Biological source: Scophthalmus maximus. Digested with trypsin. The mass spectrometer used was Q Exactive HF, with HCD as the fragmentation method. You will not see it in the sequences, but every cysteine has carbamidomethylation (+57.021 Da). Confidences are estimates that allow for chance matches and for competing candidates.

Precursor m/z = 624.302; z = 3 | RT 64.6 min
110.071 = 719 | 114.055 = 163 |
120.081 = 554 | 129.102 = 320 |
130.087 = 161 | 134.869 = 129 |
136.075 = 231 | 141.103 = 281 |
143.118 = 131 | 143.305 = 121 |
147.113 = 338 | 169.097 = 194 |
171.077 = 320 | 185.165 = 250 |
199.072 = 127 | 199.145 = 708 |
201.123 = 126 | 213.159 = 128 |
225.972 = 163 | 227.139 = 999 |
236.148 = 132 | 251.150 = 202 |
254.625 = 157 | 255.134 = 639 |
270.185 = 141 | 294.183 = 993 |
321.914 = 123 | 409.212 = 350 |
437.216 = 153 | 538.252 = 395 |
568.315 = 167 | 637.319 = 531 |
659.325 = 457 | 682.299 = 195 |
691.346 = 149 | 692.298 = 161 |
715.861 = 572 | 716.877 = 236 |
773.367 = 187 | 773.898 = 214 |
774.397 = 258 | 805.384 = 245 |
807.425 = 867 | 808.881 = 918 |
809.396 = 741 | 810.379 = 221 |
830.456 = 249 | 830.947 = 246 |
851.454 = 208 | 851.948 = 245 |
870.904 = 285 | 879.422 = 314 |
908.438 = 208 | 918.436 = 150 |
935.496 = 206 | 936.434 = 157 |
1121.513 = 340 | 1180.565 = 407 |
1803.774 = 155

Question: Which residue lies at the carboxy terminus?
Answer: K, that is, lysine.

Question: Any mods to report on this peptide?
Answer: No, none.

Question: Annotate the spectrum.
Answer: 147.113: y1 +K; 294.183: y2 +F; 409.212: y3 +D; 538.252: y4 +E; 637.319: y5 +V; 807.425: y7 +GL; 879.422: y15++; 1121.513: b10; 129.102: y1-H2O; 130.087: y1-NH3; 870.904: y15-NH3++; 110.071: imm(H); 120.081: imm(F)

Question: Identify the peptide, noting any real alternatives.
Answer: LESDLHHMTGLVEDFK, 0.90

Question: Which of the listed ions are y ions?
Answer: y1, y2, y3, y4, y5, y7 and y15.

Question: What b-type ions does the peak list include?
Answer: b10.

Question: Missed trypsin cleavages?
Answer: None were missed.